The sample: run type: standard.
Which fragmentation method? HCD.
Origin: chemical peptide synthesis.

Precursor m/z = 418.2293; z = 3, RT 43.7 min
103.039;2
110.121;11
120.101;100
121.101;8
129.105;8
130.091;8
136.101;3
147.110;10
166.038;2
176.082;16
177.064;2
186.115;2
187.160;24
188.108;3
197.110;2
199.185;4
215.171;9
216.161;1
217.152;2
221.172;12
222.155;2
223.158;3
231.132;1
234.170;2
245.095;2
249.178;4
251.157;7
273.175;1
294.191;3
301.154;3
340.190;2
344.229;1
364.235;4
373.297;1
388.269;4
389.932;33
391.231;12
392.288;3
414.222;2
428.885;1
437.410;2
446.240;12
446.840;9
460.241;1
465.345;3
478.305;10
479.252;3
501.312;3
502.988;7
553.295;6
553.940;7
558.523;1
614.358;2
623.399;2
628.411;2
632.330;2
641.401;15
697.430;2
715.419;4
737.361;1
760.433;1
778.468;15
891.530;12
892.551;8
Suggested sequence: FTILHYSPFK
Reliability: good
PTMs: none | Chemical formula: C63H89N13O14 | Mass error: +0.7 ppm | Explained intensity: 7% | Observed mass: 1251.666 Da | Order not shown by the fragments: T2-I3, L4-S7, P8-K10
Interpreted peaks: 391.231 -> y3 | 446.240 -> y7²⁺ | 553.295 -> y9²⁺